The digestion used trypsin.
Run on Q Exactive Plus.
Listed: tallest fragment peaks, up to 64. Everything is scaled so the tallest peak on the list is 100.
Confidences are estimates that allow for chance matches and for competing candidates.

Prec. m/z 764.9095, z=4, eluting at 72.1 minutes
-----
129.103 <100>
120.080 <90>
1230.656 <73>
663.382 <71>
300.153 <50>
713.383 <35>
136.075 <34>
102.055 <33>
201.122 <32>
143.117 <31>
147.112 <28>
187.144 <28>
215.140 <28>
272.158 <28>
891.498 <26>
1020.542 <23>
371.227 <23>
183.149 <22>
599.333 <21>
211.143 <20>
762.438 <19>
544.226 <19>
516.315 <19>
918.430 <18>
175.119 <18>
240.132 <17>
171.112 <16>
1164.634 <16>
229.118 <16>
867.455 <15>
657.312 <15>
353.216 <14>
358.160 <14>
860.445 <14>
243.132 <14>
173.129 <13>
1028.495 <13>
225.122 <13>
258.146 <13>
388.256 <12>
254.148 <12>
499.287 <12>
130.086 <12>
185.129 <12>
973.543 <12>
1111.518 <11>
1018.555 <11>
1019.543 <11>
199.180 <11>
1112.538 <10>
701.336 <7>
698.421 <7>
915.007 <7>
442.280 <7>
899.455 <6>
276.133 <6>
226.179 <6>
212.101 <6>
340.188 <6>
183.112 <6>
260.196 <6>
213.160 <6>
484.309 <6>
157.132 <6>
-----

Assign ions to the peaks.
147.112 y1 +K, 260.196 y2 +L, 388.256 y3 +Q, 516.315 y4 +Q, 663.382 y5 +F, 762.438 y6 +V, 891.498 y7 +E, 1020.542 y8 +E, 1230.656 y10 +PI, 915.007 y15++, 300.153 b3 +(ac)-SGL, 544.226 b5 +ED, 657.312 b6 +I, 899.455 b8 +KN, 1028.495 b9 +E, 129.103 y1-H2O, 130.086 y1-NH3, 371.227 y3-NH3, 499.287 y4-NH3, 1111.518 b10-H2O, 102.055 a1, 272.158 a3, 1019.543 parent+++, 143.117 int. GL-CO, 171.112 int. GL, 173.129 int. TV-CO, 183.112 int. TV-H2O, 183.149 int. IP-CO, 201.122 int. TV, 211.143 int. IP, 215.140 int. LE-CO, 225.122 int. LE-H2O, 229.118 int. DI, 240.132 int. EK-H2O, 243.132 int. LE, 258.146 int. EK, 276.133 int. FQ, 340.188 int. PIE, 358.160 int. LED, 484.309 int. LEKI, 120.080 immonium F

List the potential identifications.
(ac)-SGLEDIKNETVDLEKIPIEEVFQQLK (99%)

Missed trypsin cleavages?
Total missed: 2 (after K7 and K15).

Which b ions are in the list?
b3, b5, b6, b8 and b9.